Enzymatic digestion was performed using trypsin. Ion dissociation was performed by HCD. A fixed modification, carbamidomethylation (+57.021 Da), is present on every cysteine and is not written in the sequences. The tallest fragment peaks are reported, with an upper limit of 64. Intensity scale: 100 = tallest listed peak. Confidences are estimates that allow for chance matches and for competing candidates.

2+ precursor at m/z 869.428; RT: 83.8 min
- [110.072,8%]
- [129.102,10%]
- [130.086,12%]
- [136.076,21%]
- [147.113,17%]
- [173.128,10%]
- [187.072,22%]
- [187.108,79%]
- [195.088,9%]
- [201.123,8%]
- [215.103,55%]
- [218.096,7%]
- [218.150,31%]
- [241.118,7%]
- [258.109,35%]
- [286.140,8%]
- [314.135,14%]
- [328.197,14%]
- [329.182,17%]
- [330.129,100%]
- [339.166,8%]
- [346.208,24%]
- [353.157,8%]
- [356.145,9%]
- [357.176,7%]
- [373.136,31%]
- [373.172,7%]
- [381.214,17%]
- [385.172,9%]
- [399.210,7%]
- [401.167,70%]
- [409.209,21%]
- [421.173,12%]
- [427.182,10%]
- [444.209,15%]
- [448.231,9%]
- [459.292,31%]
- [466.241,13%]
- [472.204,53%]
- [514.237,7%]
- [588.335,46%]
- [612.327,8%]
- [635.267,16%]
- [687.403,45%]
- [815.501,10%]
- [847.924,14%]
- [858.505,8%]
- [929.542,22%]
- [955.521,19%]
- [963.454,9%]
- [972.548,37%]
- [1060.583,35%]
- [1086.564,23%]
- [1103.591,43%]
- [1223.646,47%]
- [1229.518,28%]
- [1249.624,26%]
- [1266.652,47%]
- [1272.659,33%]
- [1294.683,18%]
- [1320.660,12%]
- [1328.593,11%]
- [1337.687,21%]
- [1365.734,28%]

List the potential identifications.
DVDAAYMNK(carb)VELQAK - very high

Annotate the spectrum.
129.102 [y1-H2O+]; 130.086 [y1-NH3+]; 136.076 [imm. Y]; 147.113 [y1+]; 187.072 [internal DA]; 187.108 [a2+]; 201.123 [y2-NH3+]; 215.103 [b2+]; 218.150 [y2+]; 258.109 [internal DAA]; 286.140 [internal VDA]; 328.197 [y3-H2O+]; 329.182 [y3-NH3+]; 330.129 [b3+]; 346.208 [y3+]; 357.176 [internal VDAA]; 373.172 [a4+]; 401.167 [b4+]; 421.173 [internal DAAY]; 444.209 [a5+]; 459.292 [y4+]; 472.204 [b5+]; 588.335 [y5+]; 635.267 [b6+]; 687.403 [y6+]; 858.505 [y7+]; 955.521 [y8-NH3+]; 972.548 [y8+]; 1086.564 [y9-NH3+]; 1103.591 [y9+]; 1249.624 [y10-NH3+]; 1266.652 [y10+]; 1320.660 [y11-NH3+]; 1337.687 [y11+]

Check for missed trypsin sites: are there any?
Missed sites: 0.